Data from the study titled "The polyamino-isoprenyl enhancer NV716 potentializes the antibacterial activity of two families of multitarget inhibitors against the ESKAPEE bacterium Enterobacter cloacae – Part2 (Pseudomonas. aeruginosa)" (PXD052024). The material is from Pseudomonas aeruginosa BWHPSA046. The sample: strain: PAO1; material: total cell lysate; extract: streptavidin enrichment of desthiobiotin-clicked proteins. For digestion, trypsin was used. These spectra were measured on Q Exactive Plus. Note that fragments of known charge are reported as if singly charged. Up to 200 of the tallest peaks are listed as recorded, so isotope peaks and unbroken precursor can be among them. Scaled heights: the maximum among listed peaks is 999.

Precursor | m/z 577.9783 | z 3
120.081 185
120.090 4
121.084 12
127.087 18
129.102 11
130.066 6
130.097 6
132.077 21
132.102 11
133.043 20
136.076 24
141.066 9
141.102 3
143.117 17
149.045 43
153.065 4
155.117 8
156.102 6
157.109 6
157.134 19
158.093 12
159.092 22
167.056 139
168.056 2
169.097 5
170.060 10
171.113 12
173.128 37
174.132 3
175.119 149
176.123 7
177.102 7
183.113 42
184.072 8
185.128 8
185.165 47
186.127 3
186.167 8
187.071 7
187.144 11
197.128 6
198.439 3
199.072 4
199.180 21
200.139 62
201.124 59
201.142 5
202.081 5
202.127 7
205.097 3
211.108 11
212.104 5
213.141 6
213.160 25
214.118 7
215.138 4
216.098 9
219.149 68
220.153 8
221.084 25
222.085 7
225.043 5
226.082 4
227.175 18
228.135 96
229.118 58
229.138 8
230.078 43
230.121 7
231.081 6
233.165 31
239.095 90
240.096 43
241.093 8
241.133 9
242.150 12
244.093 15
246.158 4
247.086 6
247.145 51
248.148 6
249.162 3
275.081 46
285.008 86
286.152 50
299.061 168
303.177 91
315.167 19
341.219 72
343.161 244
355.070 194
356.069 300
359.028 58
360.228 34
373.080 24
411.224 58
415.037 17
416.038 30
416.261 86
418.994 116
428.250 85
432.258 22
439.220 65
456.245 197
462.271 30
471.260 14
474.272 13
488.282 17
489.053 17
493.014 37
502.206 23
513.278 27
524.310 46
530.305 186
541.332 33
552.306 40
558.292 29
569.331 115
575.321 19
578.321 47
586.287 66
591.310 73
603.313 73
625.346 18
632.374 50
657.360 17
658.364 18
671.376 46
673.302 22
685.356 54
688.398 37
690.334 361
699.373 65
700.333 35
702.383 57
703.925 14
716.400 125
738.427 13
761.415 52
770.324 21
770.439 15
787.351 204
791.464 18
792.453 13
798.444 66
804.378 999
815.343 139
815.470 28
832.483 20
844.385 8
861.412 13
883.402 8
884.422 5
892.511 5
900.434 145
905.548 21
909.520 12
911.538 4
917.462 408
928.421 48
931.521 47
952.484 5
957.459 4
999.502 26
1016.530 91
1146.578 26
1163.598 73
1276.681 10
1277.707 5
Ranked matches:
1. LDNLIFVINC(+57.02)NLQR [almost certain]
Molecular formula: C76H126N22O22S | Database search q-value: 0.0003 | Source protein: Pyruvate dehydrogenase E1 component (aceE, Q59637) | Protein positions: 245-258 | Measured neutral mass: 1730.913 Da
Fragment annotation:
120.081: F immonium
121.084: F immonium M+1
133.043: C(cam) immonium
157.109: y(1)-18
158.093: y(1)-17
175.119: y(1)
176.123: y(1) M+1
185.165: int. VI-28
186.167: int. VI-28 M+1
199.180: int. LI-28
200.139: int. NL-28
201.124: a(2)
201.142: int. NL-28 M+1
202.081: int. DN-28
202.127: a(2) M+1
211.108: b(2)-18
213.160: int. VI
219.149: int. FV-28
220.153: int. FV-28 M+1
227.175: int. LI
228.135: int. NL
229.118: b(2)
229.138: int. NL M+1
230.078: int. DN
230.121: b(2) M+1
231.081: int. DN M+1
242.150: int. LQ
247.086: int. NC(+57.02)-28
247.145: int. FV
248.148: int. FV M+1
275.081: int. NC(+57.02)
286.152: y(2)-17
303.177: y(2)
315.167: a(3)
341.219: int. NLI
343.161: b(3)
360.228: int. IFV
416.261: y(3)
428.250: a(4)
439.220: b(4)-17
456.245: b(4)
474.272: int. FVIN
502.206: int. INC(+57.02)N
513.278: y(4)-17
530.305: y(4)
541.332: a(5)
552.306: b(5)-17
569.331: b(5)
673.302: y(5)-17
688.398: a(6)
690.334: y(5)
699.373: b(6)-17
716.400: b(6)
787.351: y(6)-17
798.444: b(7)-17
804.378: y(6)
815.470: b(7)
900.434: y(7)-17
917.462: y(7)
999.502: y(8)-17
1016.530: y(8)
1146.578: y(9)-17
1163.598: y(9)
1276.681: y(10)